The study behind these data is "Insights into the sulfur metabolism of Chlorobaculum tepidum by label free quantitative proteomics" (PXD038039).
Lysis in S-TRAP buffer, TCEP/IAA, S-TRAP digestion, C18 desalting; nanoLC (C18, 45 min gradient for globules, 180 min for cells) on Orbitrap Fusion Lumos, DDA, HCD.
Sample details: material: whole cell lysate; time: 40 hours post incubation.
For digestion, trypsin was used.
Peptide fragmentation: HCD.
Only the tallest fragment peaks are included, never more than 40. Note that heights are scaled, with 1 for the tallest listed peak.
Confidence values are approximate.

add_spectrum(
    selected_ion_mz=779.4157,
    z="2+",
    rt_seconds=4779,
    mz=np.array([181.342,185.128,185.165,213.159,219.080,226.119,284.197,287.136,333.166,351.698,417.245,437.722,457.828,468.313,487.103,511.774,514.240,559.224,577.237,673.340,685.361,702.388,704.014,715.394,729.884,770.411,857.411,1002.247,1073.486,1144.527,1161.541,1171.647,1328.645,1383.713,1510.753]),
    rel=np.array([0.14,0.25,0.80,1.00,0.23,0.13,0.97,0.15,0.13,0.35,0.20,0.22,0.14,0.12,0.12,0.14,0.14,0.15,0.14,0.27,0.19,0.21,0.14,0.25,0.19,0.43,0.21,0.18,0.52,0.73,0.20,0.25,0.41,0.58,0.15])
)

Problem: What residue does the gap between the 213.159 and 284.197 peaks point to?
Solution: The match is alanine (A): gap 71.038, residue mass 71.037.

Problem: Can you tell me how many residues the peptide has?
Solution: The peptide is 14 residues long.

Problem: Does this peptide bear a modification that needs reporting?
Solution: None to report.

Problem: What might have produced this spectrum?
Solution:
1) VIAIASEGDREIER, 0.99

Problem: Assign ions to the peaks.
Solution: b2 (213.16); b3 (284.20); a2 (185.17); y10-NH3 (1144.53); b13 (1383.71); y9-NH3 (1073.49); prec-H2O++ (770.41); y12-NH3 (1328.65); y12++ (673.34); internal-IA (185.13); y7++ (437.72); y5 (702.39); y7-NH3 (857.41); y10 (1161.54); y3 (417.25); y5-NH3 (685.36); y13++ (729.88); y2-NH3 (287.14); b5 (468.31)

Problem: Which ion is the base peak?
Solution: m/z 213.159 = b2; the first 2 residues (VI), charge 1+.

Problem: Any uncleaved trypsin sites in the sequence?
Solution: Cleavage did not occur after R10; the total is 1.

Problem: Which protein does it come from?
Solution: Glutamine--fructose-6-phosphate aminotransferase [isomerizing] (glmS, Q8KG38), residues 549 to 562.

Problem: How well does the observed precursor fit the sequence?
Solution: m/z (calc) = 779.4152; error = +0.6 ppm.